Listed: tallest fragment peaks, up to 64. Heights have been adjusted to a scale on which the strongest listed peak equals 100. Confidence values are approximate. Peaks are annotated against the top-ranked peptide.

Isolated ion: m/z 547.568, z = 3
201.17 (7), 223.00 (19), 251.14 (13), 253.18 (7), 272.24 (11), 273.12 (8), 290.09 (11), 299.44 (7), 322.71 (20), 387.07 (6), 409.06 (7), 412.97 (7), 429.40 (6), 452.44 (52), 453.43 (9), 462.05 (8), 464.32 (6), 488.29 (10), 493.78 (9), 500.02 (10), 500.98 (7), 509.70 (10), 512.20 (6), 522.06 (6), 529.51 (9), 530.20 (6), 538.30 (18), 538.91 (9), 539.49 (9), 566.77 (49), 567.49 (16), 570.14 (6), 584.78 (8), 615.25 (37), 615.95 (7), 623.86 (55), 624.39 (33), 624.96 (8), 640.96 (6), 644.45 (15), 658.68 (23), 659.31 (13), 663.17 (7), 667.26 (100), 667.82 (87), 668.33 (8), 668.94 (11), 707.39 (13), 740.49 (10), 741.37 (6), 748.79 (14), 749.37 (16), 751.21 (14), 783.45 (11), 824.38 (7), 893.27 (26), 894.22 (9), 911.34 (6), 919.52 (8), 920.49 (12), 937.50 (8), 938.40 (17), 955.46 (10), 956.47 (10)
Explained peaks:
y2+ +PR 272.24
y5+ +SER 644.45
y5++ 322.71
y8++ +SGD 452.44
y9++ +D 509.70
y11++ +GG 566.77
y12++ +N 623.86
y13++ +S 667.26
y14++ +Y 748.79
b3-H2O+ 290.09
y10++ or a6+ 538.30
Suggested sequence: GSYSNGGDSGDSERPR - confident, 99%
Mods: none
Elemental formula: C63H97N23O29
Backbone bonds with an ion: 8 of 15

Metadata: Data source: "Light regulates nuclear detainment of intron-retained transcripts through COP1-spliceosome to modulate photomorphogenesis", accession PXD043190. The sample was sourced from Arabidopsis thaliana. The sample: genotype: DCS6 overexpression (YFP tag); treatment: immunoprecipitation bait DCS6 (YFP tag). The digesting enzyme was trypsin. Acquisition: HCD on Orbitrap Fusion. Fragment tolerance: 0.5 m/z.